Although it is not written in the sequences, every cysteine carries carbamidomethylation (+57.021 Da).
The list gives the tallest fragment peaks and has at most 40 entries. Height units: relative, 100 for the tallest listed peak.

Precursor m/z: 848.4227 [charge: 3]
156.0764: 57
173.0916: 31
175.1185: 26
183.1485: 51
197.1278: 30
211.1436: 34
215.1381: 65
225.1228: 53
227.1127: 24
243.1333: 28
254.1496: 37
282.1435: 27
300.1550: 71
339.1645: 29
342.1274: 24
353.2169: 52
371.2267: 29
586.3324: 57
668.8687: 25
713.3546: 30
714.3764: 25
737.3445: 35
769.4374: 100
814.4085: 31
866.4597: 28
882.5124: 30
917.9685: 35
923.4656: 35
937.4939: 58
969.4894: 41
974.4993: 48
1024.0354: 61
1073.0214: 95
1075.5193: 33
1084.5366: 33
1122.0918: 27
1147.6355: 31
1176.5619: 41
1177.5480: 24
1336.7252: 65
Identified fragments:
y1: 156.0764
y2: 227.1127
y7: 713.3546
y8: 814.4085
y11: 1075.5193
y12: 1176.5619
y20++: 1073.0214
b2: 243.1333
b3: 300.1550
b2-H2O: 225.1228
b3-H2O: 282.1435
a2: 215.1381
int(GVP): 254.1496
Proposed peptide: ELGVPIVMHDYLTGGFTANTSLAH - 90%
Modified residues: none; Calculated mass: 2542.2526 Da; Share of listed intensity explained: 36%; Cleavages seen: 9 of 23; Source protein: Ribulose bisphosphate carboxylase large chain (rbcL, Q3C1J4)

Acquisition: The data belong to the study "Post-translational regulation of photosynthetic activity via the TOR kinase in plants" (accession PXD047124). organism=Nicotiana benthamiana. Conditions of this sample: material: leaf; treatment: AZD-8055 (TOR inhibitor); dose: 10 µM. Peptides were generated by digestion with trypsin. Mass spectrometer: Q Exactive. Fragmentation method: HCD.